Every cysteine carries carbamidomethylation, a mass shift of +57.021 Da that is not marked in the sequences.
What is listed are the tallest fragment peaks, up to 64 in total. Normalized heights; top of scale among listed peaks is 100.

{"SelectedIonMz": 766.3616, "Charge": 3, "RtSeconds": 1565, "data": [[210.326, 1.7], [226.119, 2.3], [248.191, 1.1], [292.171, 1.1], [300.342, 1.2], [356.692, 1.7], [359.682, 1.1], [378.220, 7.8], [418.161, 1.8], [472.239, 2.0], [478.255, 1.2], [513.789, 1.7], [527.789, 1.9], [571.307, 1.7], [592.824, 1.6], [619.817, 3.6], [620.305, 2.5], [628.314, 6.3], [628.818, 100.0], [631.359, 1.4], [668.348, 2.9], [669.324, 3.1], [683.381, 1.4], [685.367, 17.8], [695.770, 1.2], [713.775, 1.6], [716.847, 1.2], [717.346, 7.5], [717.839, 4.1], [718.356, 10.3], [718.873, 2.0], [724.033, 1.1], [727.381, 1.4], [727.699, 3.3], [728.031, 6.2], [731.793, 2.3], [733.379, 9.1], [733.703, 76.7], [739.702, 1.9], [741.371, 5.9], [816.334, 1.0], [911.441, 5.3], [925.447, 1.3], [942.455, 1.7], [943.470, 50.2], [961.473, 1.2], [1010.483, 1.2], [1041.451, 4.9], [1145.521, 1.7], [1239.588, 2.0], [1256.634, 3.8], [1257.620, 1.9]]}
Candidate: R[Label:13C(6)]R[Label:13C(6)]EEEVSGVSDPQPQDAGS[Phospho]R[Label:13C(6)] (prob. 90%)
Modified residues: a heavy SILAC label on R1, a heavy SILAC label on R2, phosphorylation on S19 and a heavy SILAC label on R20; Share of listed intensity explained: 77%; Bond coverage: 8 of 19; Source protein: E3 SUMO-protein ligase CBX4 (CBX4, O00257); Location: 327-346; Organism: Homo sapiens; Residues the ladder does not order: R1-E4, V6-G8, P12-Q13, P14-D16, A17-R20
Assigned peaks: 226.12 int(PQ), 292.17 b4++, 356.69 b5++, 359.68 y7-H3PO4++, 378.22 y4-H3PO4+, 472.24 y9-H3PO4++, 478.26 b8++, 527.79 b9++, 571.31 b10++, 619.82 b11-H2O++, 620.31 b11-NH3++, 628.82 b11++, 668.35 b12-H2O++, 718.36 y7-H3PO4+, 733.70 precursor-H3PO4+++, 741.37 b13++, 816.33 y7+, 911.44 b16++, 943.47 y9-H3PO4+, 1041.45 y9+, 1145.52 y11-H3PO4+, 1239.59 b11-NH3+, 1256.63 b11+

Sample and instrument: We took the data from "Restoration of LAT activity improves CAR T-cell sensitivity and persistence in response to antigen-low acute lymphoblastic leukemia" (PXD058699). Material from Homo sapiens was analysed. The sample: strain: Jurkat (CD22BBz CAR clone) co-incubated with NALM6; material: cells; time: 15 min co-incubation; extract: phosphopeptides (TiO2 and Fe-NTA enrichment); fraction: high pH fraction 6. Enzyme: trypsin. Instrument: Q Exactive HF-X, HCD.